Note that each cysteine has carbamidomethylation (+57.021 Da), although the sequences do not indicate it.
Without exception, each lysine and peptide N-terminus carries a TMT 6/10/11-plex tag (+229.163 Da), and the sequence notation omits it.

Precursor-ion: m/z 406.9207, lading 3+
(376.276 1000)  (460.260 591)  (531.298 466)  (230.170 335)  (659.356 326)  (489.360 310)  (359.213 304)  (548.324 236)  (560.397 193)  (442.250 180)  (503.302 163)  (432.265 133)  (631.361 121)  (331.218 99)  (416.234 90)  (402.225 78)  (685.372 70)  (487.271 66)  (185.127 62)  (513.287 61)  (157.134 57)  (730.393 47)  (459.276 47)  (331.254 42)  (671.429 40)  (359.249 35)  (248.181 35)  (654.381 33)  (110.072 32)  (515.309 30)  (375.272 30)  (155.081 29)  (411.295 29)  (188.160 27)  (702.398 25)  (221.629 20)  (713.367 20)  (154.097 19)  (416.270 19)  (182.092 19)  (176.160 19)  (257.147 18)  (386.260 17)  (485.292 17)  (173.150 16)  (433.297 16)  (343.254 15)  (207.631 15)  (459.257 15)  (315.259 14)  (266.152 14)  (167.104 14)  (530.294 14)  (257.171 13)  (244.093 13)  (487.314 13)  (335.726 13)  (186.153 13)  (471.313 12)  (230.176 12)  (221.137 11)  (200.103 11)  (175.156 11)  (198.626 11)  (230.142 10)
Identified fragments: 376.276: y1 +K, 489.360: y2 +L, 560.397: y3 +A, 359.213: b1 +E, 460.260: b2 +T, 531.298: b3 +A, 659.356: b4 +Q, 730.393: b5 +A, 359.249: y1-NH3, 671.429: y4-NH3, 442.250: b2-H2O, 513.287: b3-H2O, 713.367: b5-NH3, 331.218: a1, 432.265: a2, 503.302: a3, 631.361: a4, 702.398: a5, 157.134: AL-CO internal, 185.127: AL internal, 200.103: AQ internal, 230.170: intact tag
Rank 1: ETAQALK
Confidence in the match: 60%
Also possible: ETAQAIK [40%]
Mass alone cannot separate the I and L versions.
Neutral mass: 1217.740 Da

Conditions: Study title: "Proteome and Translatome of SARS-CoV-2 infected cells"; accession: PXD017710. The biological material was derived from Homo sapiens. Experimental condition: run type: fraction series; material: cells; fraction: 3. Protease used: trypsin. Mass spectrometer Q Exactive HF, fragmentation HCD.